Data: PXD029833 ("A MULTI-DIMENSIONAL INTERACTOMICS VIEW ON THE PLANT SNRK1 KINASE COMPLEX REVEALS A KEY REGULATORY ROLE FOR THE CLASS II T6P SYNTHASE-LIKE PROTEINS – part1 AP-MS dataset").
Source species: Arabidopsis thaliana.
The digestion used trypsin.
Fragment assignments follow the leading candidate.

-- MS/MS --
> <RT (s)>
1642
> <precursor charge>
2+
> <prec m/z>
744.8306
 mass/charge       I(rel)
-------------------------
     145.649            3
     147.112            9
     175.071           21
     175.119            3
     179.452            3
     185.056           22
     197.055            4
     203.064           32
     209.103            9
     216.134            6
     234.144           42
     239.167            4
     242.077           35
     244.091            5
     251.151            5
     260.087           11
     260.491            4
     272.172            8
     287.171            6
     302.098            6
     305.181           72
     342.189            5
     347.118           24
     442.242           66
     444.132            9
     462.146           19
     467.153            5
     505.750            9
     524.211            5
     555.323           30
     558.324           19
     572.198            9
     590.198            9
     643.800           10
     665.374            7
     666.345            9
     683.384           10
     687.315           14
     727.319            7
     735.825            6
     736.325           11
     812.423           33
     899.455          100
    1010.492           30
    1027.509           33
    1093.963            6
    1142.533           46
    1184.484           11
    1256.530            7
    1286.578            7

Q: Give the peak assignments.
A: 147.112: y1, 234.144: y2, 305.181: y3, 442.242: y4, 555.323: y5, 683.384: y6, 812.423: y7, 899.455: y8, 1027.509: y9, 1142.533: y10, 1286.578: y12, 643.800: y12 2+, 687.315: y13 2+, 203.064: b2, 260.087: b3, 347.118: b4, 462.146: b5, 590.198: b6, 1184.484: b11, 216.134: y2-H2O, 287.171: y3-H2O, 665.374: y6-H2O, 1010.492: y9-NH3, 505.750: y9-NH3 2+, 185.056: b2-H2O, 242.077: b3-H2O, 444.132: b5-H2O, 572.198: b6-H2O, 175.071: a2, 735.825: p-H2O 2+, 736.325: p-NH3 2+, 209.103: int HA, 244.091: int DQ, 251.151: int LH

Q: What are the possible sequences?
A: DSGSDQSEQLHASK
Estimated confidence: 0.99

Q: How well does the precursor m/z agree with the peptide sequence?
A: That is an error of -1.5 ppm, since the calculated m/z is 744.8317.

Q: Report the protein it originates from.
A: Conserved oligomeric Golgi complex subunit 4 (COG4, Q8L838), residues 167 to 180; it is shared, with other genes numbering 2.

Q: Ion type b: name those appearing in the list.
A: b2, b3, b4, b5, b6 and b11.